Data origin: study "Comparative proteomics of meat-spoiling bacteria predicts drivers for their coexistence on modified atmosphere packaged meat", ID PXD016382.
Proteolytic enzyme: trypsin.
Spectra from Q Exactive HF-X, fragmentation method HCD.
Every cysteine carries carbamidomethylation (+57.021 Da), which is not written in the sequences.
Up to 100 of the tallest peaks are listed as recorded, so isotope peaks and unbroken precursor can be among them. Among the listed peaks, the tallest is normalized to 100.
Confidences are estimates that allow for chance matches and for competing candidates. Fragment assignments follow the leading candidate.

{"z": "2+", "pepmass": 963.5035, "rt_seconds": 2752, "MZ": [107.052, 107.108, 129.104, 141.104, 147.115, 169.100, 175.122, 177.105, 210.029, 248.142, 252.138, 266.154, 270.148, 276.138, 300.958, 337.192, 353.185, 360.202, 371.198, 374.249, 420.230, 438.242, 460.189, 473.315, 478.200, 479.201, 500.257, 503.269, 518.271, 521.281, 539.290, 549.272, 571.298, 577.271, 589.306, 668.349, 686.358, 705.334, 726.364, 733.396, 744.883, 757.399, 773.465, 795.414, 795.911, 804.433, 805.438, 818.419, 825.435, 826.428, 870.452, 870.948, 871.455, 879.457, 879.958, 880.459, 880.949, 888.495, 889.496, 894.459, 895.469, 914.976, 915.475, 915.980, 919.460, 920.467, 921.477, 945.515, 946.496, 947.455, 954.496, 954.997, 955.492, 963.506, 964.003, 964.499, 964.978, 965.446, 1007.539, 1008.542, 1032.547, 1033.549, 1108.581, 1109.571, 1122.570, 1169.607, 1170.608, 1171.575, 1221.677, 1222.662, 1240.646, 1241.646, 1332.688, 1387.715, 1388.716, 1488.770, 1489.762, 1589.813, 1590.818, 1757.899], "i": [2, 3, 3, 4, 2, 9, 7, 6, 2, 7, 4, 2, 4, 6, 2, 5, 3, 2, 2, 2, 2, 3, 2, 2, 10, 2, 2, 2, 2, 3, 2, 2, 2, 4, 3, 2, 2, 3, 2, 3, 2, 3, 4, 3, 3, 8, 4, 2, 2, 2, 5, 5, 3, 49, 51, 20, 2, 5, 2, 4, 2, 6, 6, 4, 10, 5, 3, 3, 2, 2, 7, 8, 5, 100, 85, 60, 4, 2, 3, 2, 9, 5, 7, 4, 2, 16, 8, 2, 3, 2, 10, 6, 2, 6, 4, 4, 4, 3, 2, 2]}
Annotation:
m/z 175.122: y_1
m/z 733.396: y_6
m/z 804.433: y_7
m/z 919.460: y_8
m/z 1032.547: y_9
m/z 1169.607: y_10
m/z 1240.646: y_11
m/z 1387.715: y_12
m/z 1488.770: y_13
m/z 744.883: y_13(2+)
m/z 1589.813: y_14
m/z 795.414: y_14(2+)
m/z 1757.899: y_16
m/z 879.457: y_16(2+)
m/z 914.976: y_17(2+)
m/z 169.100: b_2
m/z 266.154: b_3
m/z 337.192: b_4
m/z 438.242: b_5
m/z 539.290: b_6
m/z 686.358: b_7
m/z 757.399: b_8
m/z 894.459: b_9
m/z 1007.539: b_10
m/z 1122.570: b_11
m/z 870.452: y_16-H2O(2+)
m/z 870.948: y_16-NH3(2+)
m/z 248.142: b_3-H2O
m/z 420.230: b_5-H2O
m/z 521.281: b_6-H2O
m/z 668.349: b_7-H2O
m/z 141.104: a_2
m/z 954.496: p-H2O(2+)
m/z 963.506: p(2+)
m/z 252.138: internal-PAT-H2O
m/z 270.148: internal-PAT
m/z 371.198: internal-PATT
m/z 518.271: internal-PATTF
m/z 589.306: internal-PATTFA
m/z 795.911: y_14(2+)+i
m/z 805.438: y_7+i
m/z 871.455: y_16-NH3(2+)+i
m/z 879.958: y_16(2+)+i
m/z 880.459: y_16(2+)+2i
m/z 895.469: b_9+i
m/z 915.475: y_17(2+)+i
m/z 915.980: y_17(2+)+2i
m/z 920.467: y_8+i
m/z 921.477: y_8+2i
m/z 954.997: p-H2O(2+)+i
m/z 955.492: p-H2O(2+)+2i
m/z 964.003: p(2+)+i
m/z 964.499: p(2+)+2i
m/z 1008.542: b_10+i
m/z 1033.549: y_9+i
m/z 1170.608: y_10+i
m/z 1241.646: y_11+i
m/z 1388.716: y_12+i
m/z 1489.762: y_13+i
m/z 1590.818: y_14+i
Top hit: PAPATTFAHLDATTNLER (prob. 0.99)
Modified residues: none
Molecular formula: C84H132N24O28
Precursor error: +14.6 ppm
Matched intensity: 83%
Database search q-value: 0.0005
Cleavage: one end was not made by the enzyme